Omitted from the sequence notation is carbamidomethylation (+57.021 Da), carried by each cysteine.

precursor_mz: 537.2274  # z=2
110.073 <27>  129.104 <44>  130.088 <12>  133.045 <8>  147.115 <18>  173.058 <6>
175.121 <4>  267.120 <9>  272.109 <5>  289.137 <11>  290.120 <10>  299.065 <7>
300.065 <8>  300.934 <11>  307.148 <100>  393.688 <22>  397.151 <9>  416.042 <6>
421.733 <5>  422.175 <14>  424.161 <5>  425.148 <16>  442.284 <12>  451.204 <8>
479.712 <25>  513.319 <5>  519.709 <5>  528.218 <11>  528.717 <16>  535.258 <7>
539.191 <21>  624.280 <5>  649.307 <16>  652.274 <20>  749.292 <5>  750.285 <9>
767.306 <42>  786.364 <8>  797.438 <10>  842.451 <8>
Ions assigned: {"y1 +K": 147.12, "y2 +C": 307.15, "y3 +D": 422.18, "y4 +I": 535.26, "y5 +N": 649.31, "y6 +H": 786.36, "y6²⁺": 393.69, "y7²⁺ +D": 451.20, "y8²⁺ +G": 479.71, "b2 +DG": 173.06, "b4 +DH": 425.15, "b5 +N": 539.19, "b6 +I": 652.27, "b7 +D": 767.31, "y1-H2O": 129.10, "y1-NH3": 130.09, "y2-H2O": 289.14, "y2-NH3": 290.12, "b7-H2O": 749.29, "b7-NH3": 750.29, "a4": 397.15, "a6": 624.28, "precursor-H2O²⁺": 528.22, "precursor-NH3²⁺": 528.72, "internal GDHN": 424.16, "imm H": 110.07, "imm C(cam)": 133.05}
First choice: DGDHNIDCK
Confidence in the match: 99%
Elemental formula: C41H64N14O18S | Calculated mass: 1072.4244 Da | Protein match: Alkylphosphonate utilization protein (CKN69_03315, A0A2R7ZRJ2) | Location: 87-95 | Order not fixed by the main ion series: none

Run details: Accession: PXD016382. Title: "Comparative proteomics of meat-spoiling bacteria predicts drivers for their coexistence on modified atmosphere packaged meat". The sample: material: bacterial cells; medium: meat simulation medium; time: exponential growth phase. The peptides result from digestion with trypsin. Fragment spectra were generated by HCD and measured on Q Exactive HF-X.